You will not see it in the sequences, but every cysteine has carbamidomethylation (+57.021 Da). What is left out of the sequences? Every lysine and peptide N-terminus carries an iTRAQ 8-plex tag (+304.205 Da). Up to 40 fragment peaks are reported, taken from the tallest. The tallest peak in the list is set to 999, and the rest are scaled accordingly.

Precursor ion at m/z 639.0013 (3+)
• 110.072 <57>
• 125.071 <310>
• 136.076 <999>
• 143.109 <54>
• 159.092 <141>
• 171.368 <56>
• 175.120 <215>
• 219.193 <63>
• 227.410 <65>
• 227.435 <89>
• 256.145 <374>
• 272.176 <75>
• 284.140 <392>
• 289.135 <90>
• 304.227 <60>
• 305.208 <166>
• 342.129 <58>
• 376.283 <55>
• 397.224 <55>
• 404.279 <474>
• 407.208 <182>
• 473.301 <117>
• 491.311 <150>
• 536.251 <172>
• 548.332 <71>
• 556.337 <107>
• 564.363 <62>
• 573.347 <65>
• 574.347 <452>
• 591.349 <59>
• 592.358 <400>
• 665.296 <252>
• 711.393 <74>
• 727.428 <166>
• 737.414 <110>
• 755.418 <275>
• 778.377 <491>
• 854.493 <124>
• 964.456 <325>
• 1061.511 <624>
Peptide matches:
  VSTYVPWIEETMR | firm, 99%
Modifications: only the fixed ones
Formula: C80[13C]7H135N20[15N]O25S
Monoisotopic mass: 1913.9864 Da
Mass error: -2.3 ppm
Explained intensity: 82%
Measured neutral mass: 1913.982 Da
Stretches of unproven order: T11-M12
Fragment matches:
- imm Y, 136.076
- imm W, 159.092
- y1, 175.120
- int PW-CO, 256.145
- int PW, 284.140
- y2-NH3, 289.135
- a1, 376.283
- int PWI, 397.224
- b1, 404.279
- y3, 407.208
- b2-H2O, 473.301
- b2, 491.311
- y4, 536.251
- a3, 564.363
- b3-H2O, 574.347
- b3, 592.358
- y5, 665.296
- a4, 727.428
- b4-H2O, 737.414
- b4, 755.418
- y6, 778.377
- b5, 854.493
- y7, 964.456
- y8, 1061.511

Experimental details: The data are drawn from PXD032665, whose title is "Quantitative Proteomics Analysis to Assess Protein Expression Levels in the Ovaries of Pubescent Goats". The sample analysed here came from Capra hircus. The protease used was trypsin. Note that the instrument was Q Exactive HF.